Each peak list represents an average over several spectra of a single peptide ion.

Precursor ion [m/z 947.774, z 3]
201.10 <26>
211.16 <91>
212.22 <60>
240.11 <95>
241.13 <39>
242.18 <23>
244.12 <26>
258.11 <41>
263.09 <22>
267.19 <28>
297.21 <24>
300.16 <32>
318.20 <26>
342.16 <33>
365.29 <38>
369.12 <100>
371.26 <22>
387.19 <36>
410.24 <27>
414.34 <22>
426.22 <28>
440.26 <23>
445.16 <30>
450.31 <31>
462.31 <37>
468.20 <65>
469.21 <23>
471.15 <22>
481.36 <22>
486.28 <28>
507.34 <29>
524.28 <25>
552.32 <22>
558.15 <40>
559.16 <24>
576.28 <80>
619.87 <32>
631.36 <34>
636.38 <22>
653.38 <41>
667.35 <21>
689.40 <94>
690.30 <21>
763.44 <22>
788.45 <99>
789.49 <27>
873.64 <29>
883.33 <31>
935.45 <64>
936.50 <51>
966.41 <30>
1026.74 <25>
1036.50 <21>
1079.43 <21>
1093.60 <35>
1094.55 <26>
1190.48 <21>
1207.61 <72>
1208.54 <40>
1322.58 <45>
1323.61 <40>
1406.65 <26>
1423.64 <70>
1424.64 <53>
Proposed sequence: E(-18.01)QEVYM(+15.99)GEIPLMTDNGTFVINGTER
Posterior probability: 55%
Close rivals: E(-18.01)QEVYMGEIPLM(+15.99)TDNGTFVINGTER, probability 40%
The fragments leave the site open.
Assigned peaks, assuming the first: 240.11: b2 | 369.12: b3 | 440.26: a4 | 462.31: y4 | 468.20: b4 | 469.21: b4 13C | 576.28: y5 | 631.36: b5 | 689.40: y6 | 690.30: y6 13C | 788.45: y7 | 789.49: y7 13C | 883.33: y16(2+) | 935.45: y8 | 1036.50: y9 | 1093.60: y10 | 1094.55: y10 13C | 1190.48: b21(2+) | 1207.61: y11 | 1208.54: y11 13C | 1322.58: y12 | 1323.61: y12 13C | 1406.65: y13-NH3 | 1423.64: y13 | 1424.64: y13 13C

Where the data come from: This sample is of Escherichia coli origin. Fragmentation mode: HCD. Fragment m/z values are accurate only to about 0.5.